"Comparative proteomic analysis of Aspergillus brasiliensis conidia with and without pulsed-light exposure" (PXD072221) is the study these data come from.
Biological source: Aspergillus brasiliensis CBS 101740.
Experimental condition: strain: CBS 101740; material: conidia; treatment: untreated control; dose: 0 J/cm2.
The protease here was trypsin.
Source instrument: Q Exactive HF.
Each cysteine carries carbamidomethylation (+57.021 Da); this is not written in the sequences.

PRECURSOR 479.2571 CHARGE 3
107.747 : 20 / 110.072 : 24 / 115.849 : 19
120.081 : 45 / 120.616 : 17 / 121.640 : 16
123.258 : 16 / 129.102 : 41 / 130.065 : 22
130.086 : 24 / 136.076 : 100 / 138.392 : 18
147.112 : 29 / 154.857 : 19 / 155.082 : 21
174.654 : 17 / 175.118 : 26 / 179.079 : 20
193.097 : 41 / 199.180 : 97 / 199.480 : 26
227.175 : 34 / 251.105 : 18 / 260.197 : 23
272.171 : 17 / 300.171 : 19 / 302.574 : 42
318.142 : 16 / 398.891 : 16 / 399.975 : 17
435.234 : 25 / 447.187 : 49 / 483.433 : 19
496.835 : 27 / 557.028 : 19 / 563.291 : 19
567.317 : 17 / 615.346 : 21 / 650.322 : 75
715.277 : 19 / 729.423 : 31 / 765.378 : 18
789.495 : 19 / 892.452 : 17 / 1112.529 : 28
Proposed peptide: ILPGYEISQYPR
Confidence: 0.99
Modifications: none
Elemental formula: C67H102N16O19
Error: -0.9 ppm
From protein: Rieske domain-containing protein (ASPBRDRAFT_43625, A0A1L9UKJ0)
Protein's organism: Aspergillus brasiliensis
Explained peaks: imm(Y) (136.08), y1 (175.12), a2 (199.18), b2 (227.18), y2 (272.17), PGY internal (318.14), y3 (435.23), PGYE internal (447.19), y4 (563.29), y5 (650.32), y7 (892.45), y9 (1112.53)